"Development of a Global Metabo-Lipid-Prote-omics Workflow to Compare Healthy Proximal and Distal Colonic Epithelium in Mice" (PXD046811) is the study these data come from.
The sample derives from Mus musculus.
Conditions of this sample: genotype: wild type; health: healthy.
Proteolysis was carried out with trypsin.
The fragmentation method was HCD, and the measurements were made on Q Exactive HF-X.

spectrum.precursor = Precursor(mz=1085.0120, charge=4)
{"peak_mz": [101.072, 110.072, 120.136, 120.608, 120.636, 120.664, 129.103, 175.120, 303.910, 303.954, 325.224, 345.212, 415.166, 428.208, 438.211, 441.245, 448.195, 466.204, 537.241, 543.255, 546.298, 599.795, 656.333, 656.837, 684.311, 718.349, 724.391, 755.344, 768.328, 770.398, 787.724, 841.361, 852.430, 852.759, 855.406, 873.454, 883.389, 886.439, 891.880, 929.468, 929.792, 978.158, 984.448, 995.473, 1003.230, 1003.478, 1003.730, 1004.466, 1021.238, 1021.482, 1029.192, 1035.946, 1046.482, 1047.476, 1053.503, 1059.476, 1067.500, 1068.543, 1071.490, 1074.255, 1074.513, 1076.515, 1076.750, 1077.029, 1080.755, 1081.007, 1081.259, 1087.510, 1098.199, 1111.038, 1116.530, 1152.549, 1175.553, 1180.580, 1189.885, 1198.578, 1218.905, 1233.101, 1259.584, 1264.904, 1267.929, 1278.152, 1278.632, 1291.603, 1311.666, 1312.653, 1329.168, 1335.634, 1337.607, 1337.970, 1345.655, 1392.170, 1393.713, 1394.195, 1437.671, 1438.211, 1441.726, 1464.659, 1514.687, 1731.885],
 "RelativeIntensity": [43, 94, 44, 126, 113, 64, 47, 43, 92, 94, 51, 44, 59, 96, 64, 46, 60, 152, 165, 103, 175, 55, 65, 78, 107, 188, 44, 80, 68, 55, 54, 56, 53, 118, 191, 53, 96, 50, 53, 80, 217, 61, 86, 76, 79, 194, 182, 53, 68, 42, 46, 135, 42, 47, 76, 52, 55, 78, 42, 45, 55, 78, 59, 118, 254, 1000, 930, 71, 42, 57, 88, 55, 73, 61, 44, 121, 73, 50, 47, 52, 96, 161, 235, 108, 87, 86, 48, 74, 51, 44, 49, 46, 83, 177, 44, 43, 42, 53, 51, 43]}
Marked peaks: imm(Q) (101.072), imm(H) (110.072), y1 (175.120), int(PVK) (325.224), y8 2+ (428.208), a5 (438.211), b5-H2O (448.195), b5 (466.204), b6 (537.241), y10 2+ (543.255), y5 (546.298), y11 2+ (599.795), y12 2+ (656.333), y12 2+ iso1 (656.837), b7 (684.311), y7 (718.349), b8 (755.344), b15 2+ (841.361), y23 3+ (852.430), y23 3+ iso1 (852.759), y8 (855.406), b16 2+ (891.880), y9 (984.448), b10 (1046.482), y19 2+ (1059.476), y10-H2O (1067.500), p-NH3 4+ (1080.755), p-NH3 4+ iso1 (1081.007), p-NH3 4+ iso2 (1081.259), y11-H2O (1180.580), y11 (1198.578), y23 2+ (1278.152), y12 (1311.666), y13-NH3 (1393.713)
Possible identities:
1. EGAAHAFAQYNMDQFTPVKIEGYDDQVLITEHGDLGNSR, 90%
Modified residues: none
Mass error: +1.3 ppm
Explained intensity: 51%
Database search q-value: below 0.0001
Protein: F-actin-capping protein subunit alpha-1 (Capza1, P47753)
Position in protein: 48-86
Order taken from the database: E1-H5, Q9-Y10, N11-F15, P17-I20, E21-V27, G33-D34, L35-S38